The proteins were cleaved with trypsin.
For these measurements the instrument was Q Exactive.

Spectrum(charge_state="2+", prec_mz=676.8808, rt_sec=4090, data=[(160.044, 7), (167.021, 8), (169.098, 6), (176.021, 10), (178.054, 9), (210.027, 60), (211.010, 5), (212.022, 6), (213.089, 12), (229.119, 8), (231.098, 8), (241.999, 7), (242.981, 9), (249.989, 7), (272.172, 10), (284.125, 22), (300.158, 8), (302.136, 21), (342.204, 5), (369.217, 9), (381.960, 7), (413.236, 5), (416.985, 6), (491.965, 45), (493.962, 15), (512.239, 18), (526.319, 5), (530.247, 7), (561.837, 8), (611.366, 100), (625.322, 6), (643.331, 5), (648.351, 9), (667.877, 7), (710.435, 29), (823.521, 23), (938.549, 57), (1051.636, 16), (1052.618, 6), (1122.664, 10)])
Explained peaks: y2 +PR (272.172), y5 +PNK (611.366), y6 +V (710.435), y7 +L (823.521), y8 +D (938.549), y9 +I (1051.636), y9++ (526.319), y10 +A (1122.664), y10++ (561.837), b2 +ET (231.098), b3 +A (302.136), b5 +ID (530.247), b6 +L (643.331), b2-H2O (213.089), b3-H2O (284.125), b5-H2O (512.239), b6-H2O (625.322), p-H2O++ (667.877), int. ID (229.119), int. AID (300.158), int. IDL (342.204)
Ranked matches:
1. ETAIDLVPNKPR (99%)
Modifications: none; Error: +0.8 ppm; Residues whose order the peaks leave open: E1-T2, P8-K10, P11-R12